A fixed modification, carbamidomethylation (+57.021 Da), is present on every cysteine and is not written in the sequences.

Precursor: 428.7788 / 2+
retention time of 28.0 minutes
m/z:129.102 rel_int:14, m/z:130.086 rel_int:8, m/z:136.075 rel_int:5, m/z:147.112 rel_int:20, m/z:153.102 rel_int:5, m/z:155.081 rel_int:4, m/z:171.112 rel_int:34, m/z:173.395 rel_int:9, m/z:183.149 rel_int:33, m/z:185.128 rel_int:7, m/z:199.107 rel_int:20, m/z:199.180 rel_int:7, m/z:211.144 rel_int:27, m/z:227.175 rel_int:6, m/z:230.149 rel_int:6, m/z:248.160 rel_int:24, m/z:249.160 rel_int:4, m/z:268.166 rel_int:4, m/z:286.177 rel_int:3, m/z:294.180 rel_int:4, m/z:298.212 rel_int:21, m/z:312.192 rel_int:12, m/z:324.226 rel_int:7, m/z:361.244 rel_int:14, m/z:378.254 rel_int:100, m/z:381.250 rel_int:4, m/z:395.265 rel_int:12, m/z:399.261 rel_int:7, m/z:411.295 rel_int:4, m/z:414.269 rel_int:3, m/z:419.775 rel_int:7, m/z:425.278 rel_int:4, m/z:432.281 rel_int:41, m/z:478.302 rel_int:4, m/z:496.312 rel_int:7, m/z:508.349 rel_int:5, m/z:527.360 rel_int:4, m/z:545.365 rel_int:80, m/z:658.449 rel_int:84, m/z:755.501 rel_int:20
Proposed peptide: TPLIALTK, probability 99%
PTMs: none
Chemical formula: C40H73N9O11
Calculated monoisotopic mass: 855.5430 Da
Precursor mass error: +0.1 ppm
Bond coverage: 7 of 7
Protein's organism: Ferrimicrobium acidiphilum
Measured neutral mass: 855.543 Da
Peak identities: 129.102 -> y(1)-H2O; 130.086 -> y(1)-NH3; 147.112 -> y(1); 171.112 -> a(2); 183.149 -> int PL-CO; 185.128 -> int IA; 199.107 -> b(2); 199.180 -> int LI-CO; 211.144 -> int PL; 227.175 -> int LI; 230.149 -> y(2)-H2O; 248.160 -> y(2); 268.166 -> int ALT-H2O; 286.177 -> int ALT; 294.180 -> b(3)-H2O; 298.212 -> int LIA; 312.192 -> b(3); 324.226 -> int PLI; 361.244 -> y(3); 378.254 -> y(7)++; 395.265 -> int PLIA; 399.261 -> int IALT; 411.295 -> int LIAL; 414.269 -> y(4)-H2O; 419.775 -> parent-H2O++; 425.278 -> b(4); 432.281 -> y(4); 478.302 -> b(5)-H2O; 496.312 -> b(5); 508.349 -> int PLIAL; 545.365 -> y(5); 658.449 -> y(6); 755.501 -> y(7)

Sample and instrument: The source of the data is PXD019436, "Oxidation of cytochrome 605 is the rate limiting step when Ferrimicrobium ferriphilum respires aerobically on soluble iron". Sampled organism(s): Ferrimicrobium acidiphilum DSM 19497. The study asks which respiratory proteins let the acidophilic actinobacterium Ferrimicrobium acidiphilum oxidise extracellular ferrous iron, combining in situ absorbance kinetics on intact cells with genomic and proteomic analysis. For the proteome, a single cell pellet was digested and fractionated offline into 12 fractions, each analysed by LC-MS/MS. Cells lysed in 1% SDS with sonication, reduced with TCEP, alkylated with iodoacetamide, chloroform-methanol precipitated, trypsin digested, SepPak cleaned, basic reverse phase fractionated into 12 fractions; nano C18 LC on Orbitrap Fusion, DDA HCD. Sample conditions: run type: fraction series; strain: DSM 19497; material: cells; fraction: basic reverse phase fraction 11. Cleavage enzyme: trypsin. MS/MS on Orbitrap Fusion, fragmentation by HCD.